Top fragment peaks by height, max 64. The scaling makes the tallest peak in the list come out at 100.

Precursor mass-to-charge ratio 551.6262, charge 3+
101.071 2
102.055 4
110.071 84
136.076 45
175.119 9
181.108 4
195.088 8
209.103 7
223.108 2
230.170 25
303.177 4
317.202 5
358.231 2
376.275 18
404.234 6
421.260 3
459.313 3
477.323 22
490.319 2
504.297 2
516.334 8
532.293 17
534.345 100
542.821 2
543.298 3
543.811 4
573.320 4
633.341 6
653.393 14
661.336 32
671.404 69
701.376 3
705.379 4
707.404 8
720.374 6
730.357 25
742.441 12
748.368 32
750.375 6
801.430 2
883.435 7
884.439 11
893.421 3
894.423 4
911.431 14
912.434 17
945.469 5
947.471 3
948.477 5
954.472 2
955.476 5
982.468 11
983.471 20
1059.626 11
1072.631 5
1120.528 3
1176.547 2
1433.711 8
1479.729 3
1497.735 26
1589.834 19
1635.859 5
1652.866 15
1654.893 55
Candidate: (+229.16)-SSQESYAHGTK(+229.16), 99%
Molecular formula: C65[13C]8H115N17[15N]2O24
Calculated mass: 1651.8571 Da
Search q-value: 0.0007
Residues whose order the peaks leave open: none
Explained peaks: 376.275 [y1], 477.323 [y2], 534.345 [y3], 671.404 [y4], 742.441 [y5], 317.202 [b1], 404.234 [b2], 532.293 [b3], 661.336 [b4], 748.368 [b5], 911.431 [b6], 982.468 [b7], 1176.547 [b9], 459.313 [y2-H2O], 516.334 [y3-H2O], 653.393 [y4-H2O], 730.357 [b5-H2O], 893.421 [b6-H2O], 504.297 [a3], 633.341 [a4], 720.374 [a5], 883.435 [a6], 954.472 [a7], 1652.866 [parent], 181.108 [internal AH-CO], 195.088 [internal HG], 209.103 [internal AH], 101.071 [imm(Q)], 102.055 [imm(E)], 110.071 [imm(H)], 136.076 [imm(Y)], 230.170 [whole tag]

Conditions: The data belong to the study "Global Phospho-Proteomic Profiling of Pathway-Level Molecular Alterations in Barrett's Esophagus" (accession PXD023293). Organism(s): Homo sapiens. Sample conditions: material: esophageal biopsy; multiplexed: Barrett's esophagus, paired adjacent normal and non-Barrett's control biopsies. Cleavage enzyme: trypsin. MS used: Q Exactive HF-X. Processing: isotope clusters collapsed and converted to charge 1; other peaks left as measured.